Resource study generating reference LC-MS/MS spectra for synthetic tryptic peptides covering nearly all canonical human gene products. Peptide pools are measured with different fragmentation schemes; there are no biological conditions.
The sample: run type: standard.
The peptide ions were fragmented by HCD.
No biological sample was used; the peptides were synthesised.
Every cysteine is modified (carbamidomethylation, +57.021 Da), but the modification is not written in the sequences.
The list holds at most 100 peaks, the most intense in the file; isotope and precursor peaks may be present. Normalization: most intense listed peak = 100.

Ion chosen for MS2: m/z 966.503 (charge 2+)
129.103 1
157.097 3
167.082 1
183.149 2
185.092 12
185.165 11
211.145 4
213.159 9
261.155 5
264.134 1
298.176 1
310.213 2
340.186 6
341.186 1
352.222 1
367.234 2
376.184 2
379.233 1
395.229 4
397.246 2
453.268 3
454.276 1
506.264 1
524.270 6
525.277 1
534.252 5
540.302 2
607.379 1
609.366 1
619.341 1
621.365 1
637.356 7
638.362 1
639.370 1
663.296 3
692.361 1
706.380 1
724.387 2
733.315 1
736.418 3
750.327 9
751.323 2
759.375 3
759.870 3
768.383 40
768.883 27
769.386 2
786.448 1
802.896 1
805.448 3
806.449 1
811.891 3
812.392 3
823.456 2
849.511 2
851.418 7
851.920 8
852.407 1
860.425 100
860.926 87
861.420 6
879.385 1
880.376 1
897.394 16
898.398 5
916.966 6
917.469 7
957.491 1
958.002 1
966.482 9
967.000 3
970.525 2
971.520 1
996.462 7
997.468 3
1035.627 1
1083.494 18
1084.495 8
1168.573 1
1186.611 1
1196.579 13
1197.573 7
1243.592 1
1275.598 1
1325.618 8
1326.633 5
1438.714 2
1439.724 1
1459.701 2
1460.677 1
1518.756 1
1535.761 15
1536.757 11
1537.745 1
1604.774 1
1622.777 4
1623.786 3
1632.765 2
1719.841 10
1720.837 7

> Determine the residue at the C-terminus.
Lysine [K].

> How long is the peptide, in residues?
Number of residues: 18.

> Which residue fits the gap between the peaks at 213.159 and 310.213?
The step is 97.054; proline (P) has residue mass 97.053 and matches it.

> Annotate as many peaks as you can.
261.155 is y2, 376.184 is y3, 534.252 is y5, 663.296 is y6, 750.327 is y7, 897.394 is y8, 996.462 is y9, 1083.494 is y10, 1196.579 is y11, 1325.618 is y12, 1438.714 is y13, 1535.761 is y14, 768.383 is y14^2, 1622.777 is y15, 811.891 is y15^2, 1719.841 is y16, 860.425 is y16^2, 916.966 is y17^2, 213.159 is b2, 310.213 is b3, 397.246 is b4, 607.379 is b6, 736.418 is b7, 849.511 is b8, 129.103 is y1-H2O, 879.385 is y8-H2O, 880.376 is y8-NH3, 759.375 is y14-H2O^2, 1604.774 is y15-H2O, 802.896 is y15-H2O^2, 851.418 is y16-H2O^2, 851.920 is y16-NH3^2, 379.233 is b4-H2O, 185.165 is a2, 957.491 is precursor-H2O^2, 157.097 is internal-PS-CO, 167.082 is internal-PS-H2O, 183.149 is internal-LP-CO, 185.092 is internal-PS, 211.145 is internal-LP, 298.176 is internal-LPS, 340.186 is internal-PLE, 395.229 is internal-LPSP, 453.268 is internal-PLEL, 524.270 is internal-PSPLE, 540.302 is internal-PLELS, 637.356 is internal-PSPLEL, 639.370 is internal-PLELSV, 525.277 is internal-PSPLE M+1, 638.362 is internal-PSPLEL M+1, 759.870 is y14-H2O^2 M+1, 768.883 is y14^2 M+1, 769.386 is y14^2 M+2, 812.392 is y15^2 M+1, 860.926 is y16^2 M+1, 898.398 is y8 M+1, 917.469 is y17^2 M+1, 997.468 is y9 M+1, 1084.495 is y10 M+1, 1197.573 is y11 M+1, 1326.633 is y12 M+1, 1439.724 is y13 M+1, 1536.757 is y14 M+1, 1623.786 is y15 M+1, 1720.837 is y16 M+1

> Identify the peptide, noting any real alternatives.
VLPSPLELSVFSEGTDNK
Match confidence: 99%

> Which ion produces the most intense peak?
m/z: 860.425 | Ion: y16^2 | Description: the last 16 residues (PSPLELSVFSEGTDNK), charge 2+